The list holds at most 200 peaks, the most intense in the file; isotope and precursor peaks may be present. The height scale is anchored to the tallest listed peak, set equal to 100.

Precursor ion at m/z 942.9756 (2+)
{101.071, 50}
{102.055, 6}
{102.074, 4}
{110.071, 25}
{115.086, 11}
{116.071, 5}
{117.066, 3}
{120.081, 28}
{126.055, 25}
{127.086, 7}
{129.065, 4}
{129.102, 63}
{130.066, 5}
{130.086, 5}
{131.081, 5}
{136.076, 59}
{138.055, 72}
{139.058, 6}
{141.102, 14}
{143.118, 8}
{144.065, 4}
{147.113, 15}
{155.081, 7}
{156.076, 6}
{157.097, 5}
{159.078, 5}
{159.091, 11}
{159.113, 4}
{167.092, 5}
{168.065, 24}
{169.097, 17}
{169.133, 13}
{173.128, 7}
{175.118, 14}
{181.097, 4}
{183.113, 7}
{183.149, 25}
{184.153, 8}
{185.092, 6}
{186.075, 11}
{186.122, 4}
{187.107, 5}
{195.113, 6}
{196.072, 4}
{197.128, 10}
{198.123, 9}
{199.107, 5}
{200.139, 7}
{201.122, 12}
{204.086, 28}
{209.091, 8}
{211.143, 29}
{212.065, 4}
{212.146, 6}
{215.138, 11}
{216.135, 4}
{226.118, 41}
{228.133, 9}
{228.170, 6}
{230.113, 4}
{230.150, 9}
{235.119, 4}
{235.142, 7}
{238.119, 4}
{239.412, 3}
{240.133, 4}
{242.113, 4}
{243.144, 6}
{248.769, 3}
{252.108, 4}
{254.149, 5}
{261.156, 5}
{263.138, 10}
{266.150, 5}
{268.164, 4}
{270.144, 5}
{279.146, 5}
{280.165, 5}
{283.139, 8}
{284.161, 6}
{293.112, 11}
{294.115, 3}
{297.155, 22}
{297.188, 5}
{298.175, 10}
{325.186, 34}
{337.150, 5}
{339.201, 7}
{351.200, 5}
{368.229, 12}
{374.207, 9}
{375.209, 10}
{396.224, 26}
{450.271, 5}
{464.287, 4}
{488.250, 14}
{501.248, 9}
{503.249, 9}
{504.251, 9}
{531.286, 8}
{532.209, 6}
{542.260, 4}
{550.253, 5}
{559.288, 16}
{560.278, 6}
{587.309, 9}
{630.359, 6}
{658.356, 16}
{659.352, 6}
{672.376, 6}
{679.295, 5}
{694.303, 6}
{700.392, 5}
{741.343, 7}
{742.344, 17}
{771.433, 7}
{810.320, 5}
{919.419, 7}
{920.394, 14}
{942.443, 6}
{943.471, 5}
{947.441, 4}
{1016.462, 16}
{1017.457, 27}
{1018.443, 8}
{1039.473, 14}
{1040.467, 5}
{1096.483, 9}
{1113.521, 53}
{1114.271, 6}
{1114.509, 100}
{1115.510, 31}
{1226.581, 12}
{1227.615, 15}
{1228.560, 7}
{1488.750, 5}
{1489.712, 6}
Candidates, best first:
- APQVYVLPPPEEEM[Carbamidomethyl]TK, very weak
- APQVYVLPPPEEE[Carbamidomethyl]MTK, very weak
- APQVYVLPPPEE[Carbamidomethyl]EMTK, very weak
Neutral mass: 1883.937 Da
Peak labels, assuming the first:
immonium Q	101.071
immonium E	102.055
immonium Q iso1	102.074
y1-H2O+	129.102
y1-NH3+	130.086
immonium Y	136.076
a2+	141.102
y1+	147.113
b2+	169.097
y2-H2O+	230.150
b3-H2O+	279.146
b3+	297.155
int PQV	325.186
a4+	368.229
b4+	396.224
int PQVY	488.250
b5-NH3+	542.260
int PPPEE	550.253
b5+	559.288
a6+	630.359
b6+	658.356
int PPPEEE	679.295
y5+	694.303
b7+	771.433
y7+	920.394
y8+	1017.457
y9-H2O+	1096.483
y9+	1114.509
y9+ iso1	1115.510
y12+	1489.712

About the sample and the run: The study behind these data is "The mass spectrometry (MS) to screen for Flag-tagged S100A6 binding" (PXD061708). organism=Homo sapiens. HEK-293T lysates (NP-40 buffer) immunoprecipitated with anti-Flag and protein A/G magnetic beads; eluate run on 15% SDS-PAGE, Coomassie-stained band excised, in-gel digested, LC-MS/MS on Q Exactive. Digestion enzyme: trypsin. Fragment spectra were generated by HCD and measured on Q Exactive.